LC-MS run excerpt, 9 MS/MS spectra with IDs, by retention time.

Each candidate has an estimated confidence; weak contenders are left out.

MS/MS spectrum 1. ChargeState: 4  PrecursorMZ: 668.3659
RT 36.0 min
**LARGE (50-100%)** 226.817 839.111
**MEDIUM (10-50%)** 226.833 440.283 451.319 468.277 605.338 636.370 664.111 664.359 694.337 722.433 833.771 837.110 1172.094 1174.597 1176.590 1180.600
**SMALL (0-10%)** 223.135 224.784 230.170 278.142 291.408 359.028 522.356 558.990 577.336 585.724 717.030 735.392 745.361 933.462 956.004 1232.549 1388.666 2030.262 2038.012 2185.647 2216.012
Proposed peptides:
1. [TMTpro]-YHPDRNQGDK[TMTpro]EAEAK[TMTpro] (0.90)
Explained intensity: 23%
Peak assignments: 694.337 b9^2, 468.277 b1, 605.338 b2, 664.111 p-NH3^4, 664.359 p-NH3^4+i, 722.433 y4, 451.319 y1, 440.283 a1, 522.356 y2, 717.030 b13^3, 577.336 a2

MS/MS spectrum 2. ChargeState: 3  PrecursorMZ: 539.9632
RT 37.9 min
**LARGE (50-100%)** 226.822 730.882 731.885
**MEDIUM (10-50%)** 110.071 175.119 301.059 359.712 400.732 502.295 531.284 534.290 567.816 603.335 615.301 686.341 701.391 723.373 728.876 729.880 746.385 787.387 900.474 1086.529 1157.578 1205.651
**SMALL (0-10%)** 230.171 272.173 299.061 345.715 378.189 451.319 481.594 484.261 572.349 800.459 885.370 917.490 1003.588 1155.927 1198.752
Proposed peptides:
1. [TMTpro]-RAGEITAMAHTR (0.99)
Explained intensity: 42%
Peak assignments: 567.816 b8^2, 603.335 b9^2, 787.387 y7, 110.071 immonium H, 701.391 b4-NH3, 175.119 y1, 615.301 y5, 534.290 p-NH3^3, 686.341 y6, 1157.578 y11, 359.712 b4^2, 502.295 b7^2, 1086.529 y10, 1205.651 b9, 900.474 y8, 572.349 b3-NH3, 484.261 y4, 1003.588 b7

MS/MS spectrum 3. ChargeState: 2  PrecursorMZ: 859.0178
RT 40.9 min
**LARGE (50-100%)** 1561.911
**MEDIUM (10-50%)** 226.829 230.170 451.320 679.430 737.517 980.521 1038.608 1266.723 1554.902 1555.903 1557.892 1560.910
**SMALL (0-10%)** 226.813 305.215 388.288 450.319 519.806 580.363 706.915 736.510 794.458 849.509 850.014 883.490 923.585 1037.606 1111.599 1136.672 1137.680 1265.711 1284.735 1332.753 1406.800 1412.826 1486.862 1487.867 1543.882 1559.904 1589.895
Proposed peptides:
1. [TMTpro]-K[TMTpro]GEDVEK[TMTpro] (0.99)
Explained intensity: 27%
Peak assignments: 1038.608 b4, 980.521 y6, 679.430 y3, 737.517 b1, 451.320 y1, 1266.723 b6, 794.458 y4, 850.014 p-H2O^2, 580.363 y2, 305.215 intact tag, 923.585 b3, 1137.680 b5, 519.806 b4^2

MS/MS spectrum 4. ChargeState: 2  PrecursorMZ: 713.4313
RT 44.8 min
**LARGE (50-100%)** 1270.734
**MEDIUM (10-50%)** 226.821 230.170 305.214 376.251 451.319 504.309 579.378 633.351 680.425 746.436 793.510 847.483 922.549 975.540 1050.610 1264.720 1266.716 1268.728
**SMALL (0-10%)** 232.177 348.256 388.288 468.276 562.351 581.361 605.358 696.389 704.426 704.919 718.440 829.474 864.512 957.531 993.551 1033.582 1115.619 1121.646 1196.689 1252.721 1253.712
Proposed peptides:
1. [TMTpro]-AQEITQK[TMTpro] (0.99)
Explained intensity: 53%
Peak assignments: 633.351 b3, 680.425 y3, 746.436 b4, 451.319 y1, 376.251 b1, 847.483 b5, 504.309 b2, 579.378 y2, 305.214 intact tag, 793.510 y4, 975.540 b6, 922.549 y5, 1050.610 y6, 704.919 p-NH3^2, 718.440 a4, 348.256 a1, 605.358 a3, 704.426 p-H2O^2, 562.351 y2-NH3, 957.531 b6-H2O, 1033.582 y6-NH3, 829.474 b5-H2O

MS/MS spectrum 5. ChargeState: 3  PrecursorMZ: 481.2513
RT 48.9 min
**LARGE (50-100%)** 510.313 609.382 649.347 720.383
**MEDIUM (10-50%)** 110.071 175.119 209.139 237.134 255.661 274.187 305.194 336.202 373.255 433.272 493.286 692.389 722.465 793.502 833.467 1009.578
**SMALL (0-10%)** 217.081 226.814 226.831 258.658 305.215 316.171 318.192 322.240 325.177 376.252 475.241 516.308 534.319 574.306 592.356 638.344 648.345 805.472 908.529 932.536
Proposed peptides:
1. [TMTpro]-AFDTEVYHR (0.90)
Explained intensity: 8%
Peak assignments: 175.119 y1, 110.071 immonium H, 638.344 b3, 376.252 b1, 475.241 y3, 305.215 intact tag, 574.306 y4
Likely co-fragmented peptide: [TMTpro]-QTDAIVHVVR, 3+, precursor 481.29. Ions: 274.187 y2, 373.255 y3, 510.313 y4, 534.319 b2, 609.382 y5, 649.347 b3, 720.383 b4, 722.465 y6, 793.502 y7, 833.467 b5, 908.529 y8, 932.536 b6, 1009.578 y9

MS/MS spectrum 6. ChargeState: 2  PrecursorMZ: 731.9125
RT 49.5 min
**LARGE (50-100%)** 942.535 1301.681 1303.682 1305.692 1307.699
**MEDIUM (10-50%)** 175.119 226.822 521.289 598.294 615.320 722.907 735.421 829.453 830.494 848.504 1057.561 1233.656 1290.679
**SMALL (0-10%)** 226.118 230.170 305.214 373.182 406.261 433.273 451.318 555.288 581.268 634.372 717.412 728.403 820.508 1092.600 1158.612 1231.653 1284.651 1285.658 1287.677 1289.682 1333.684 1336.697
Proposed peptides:
1. [TMTpro]-TDITIPQSQR (0.99)
Explained intensity: 43%
Peak assignments: 942.535 y8, 615.320 y5, 598.294 y5-NH3, 521.289 b2, 735.421 b4, 848.504 b5, 1057.561 y9, 829.453 y7, 830.494 b5-H2O, 175.119 y1, 722.907 p-H2O^2, 634.372 b3, 728.403 y6, 406.261 b1, 373.182 y3-NH3, 717.412 b4-H2O, 305.214 intact tag, 226.118 int(PQ), 820.508 a5

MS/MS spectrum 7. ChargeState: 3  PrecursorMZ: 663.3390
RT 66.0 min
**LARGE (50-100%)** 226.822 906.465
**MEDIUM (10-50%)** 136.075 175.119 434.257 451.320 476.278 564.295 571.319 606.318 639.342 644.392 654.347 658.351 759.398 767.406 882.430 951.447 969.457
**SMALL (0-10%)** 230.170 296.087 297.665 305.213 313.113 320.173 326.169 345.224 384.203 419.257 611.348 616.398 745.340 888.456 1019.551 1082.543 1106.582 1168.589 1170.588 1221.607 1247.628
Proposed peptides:
1. [TMTpro]-NGYQDSLFTSPEVAR (0.99)
Explained intensity: 58%
Peak assignments: 906.465 y8, 639.342 b3, 759.398 y7, 476.278 b2, 658.351 y6, 951.447 b6-H2O, 571.319 y5, 969.457 b6, 136.075 immonium Y, 767.406 b4, 882.430 b5, 175.119 y1, 611.348 a3, 419.257 b1, 345.224 y3, 1106.582 y10, 1019.551 y9, 305.213 intact tag, 1082.543 b7, 1221.607 y11, 326.169 int(PEV), 888.456 y8-H2O

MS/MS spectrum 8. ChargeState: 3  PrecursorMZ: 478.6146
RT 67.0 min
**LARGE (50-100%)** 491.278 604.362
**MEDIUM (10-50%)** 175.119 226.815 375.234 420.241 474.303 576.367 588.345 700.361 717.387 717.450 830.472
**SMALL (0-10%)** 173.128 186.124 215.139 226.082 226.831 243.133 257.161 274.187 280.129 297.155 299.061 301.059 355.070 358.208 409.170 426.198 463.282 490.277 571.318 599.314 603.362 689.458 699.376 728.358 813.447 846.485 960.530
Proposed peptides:
1. [TMTpro]-DALLENVTVR (0.99)
Explained intensity: 86%
Peak assignments: 604.362 b3, 491.278 b2, 588.345 y5, 717.387 y6, 420.241 b1, 375.234 y3, 576.367 a3, 474.303 y4, 830.472 y7, 175.119 y1, 717.450 b4, 700.361 y6-NH3, 463.282 a2, 699.376 y6-H2O, 274.187 y2, 846.485 b5, 571.318 y5-NH3, 215.139 int(LE-CO), 243.133 int(LE), 257.161 y2-NH3, 813.447 y7-NH3, 358.208 y3-NH3, 960.530 b6

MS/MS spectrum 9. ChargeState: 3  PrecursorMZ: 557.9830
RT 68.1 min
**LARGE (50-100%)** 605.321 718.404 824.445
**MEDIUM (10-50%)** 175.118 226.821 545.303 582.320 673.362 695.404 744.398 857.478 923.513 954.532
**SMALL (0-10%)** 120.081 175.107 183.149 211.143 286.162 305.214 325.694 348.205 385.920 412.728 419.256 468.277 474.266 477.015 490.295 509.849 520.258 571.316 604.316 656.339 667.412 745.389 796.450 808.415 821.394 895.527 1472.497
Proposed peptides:
1. [TMTpro]-NADLPLAQAAIDR (0.99)
Explained intensity: 38%
Peak assignments: 605.321 b3, 718.404 b4, 744.398 y7, 954.532 y9, 857.478 y8, 673.362 y6, 545.303 y5, 175.118 y1, 490.295 b2, 419.256 b1, 474.266 y4, 305.214 intact tag, 656.339 y6-NH3

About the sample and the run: enzyme=trypsin. The experiment used Orbitrap Fusion Lumos as its mass spectrometer.